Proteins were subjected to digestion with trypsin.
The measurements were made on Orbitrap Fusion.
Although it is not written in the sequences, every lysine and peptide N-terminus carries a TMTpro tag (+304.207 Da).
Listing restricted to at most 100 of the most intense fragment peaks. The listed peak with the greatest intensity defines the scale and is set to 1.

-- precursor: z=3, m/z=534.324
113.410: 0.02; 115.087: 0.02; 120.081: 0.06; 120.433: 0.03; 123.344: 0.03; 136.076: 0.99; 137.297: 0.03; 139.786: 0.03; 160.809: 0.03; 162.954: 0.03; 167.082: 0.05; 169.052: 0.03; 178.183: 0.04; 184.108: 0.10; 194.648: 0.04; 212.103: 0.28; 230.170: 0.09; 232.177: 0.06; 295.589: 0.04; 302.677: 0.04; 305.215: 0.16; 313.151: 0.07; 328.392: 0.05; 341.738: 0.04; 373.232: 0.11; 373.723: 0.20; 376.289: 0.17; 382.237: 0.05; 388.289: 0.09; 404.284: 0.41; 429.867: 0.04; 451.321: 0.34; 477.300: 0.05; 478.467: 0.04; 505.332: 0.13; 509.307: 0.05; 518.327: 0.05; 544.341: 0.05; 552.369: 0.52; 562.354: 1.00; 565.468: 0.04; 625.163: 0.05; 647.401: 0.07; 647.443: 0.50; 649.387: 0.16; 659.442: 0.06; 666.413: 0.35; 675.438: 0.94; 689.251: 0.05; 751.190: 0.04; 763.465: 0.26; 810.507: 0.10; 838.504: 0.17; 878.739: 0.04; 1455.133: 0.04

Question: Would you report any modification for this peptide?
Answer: None to report.

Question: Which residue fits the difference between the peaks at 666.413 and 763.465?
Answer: The spacing of 97.052 matches proline (P), whose residue mass is 97.053.

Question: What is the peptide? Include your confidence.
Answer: VTGLYPNTK
Assignment confidence: 99%

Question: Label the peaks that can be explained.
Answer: 451.321 (y1); 552.369 (y2); 666.413 (y3); 763.465 (y4); 382.237 (y4++); 404.284 (b1); 505.332 (b2); 562.354 (b3); 675.438 (b4); 838.504 (b5); 649.387 (y3-NH3); 373.232 (y4-H2O++); 373.723 (y4-NH3++); 544.341 (b3-H2O); 376.289 (a1); 647.443 (a4); 810.507 (a5); 184.108 (internal PN-CO); 212.103 (internal PN); 313.151 (internal PNT); 136.076 (immonium Y); 305.215 (whole tag)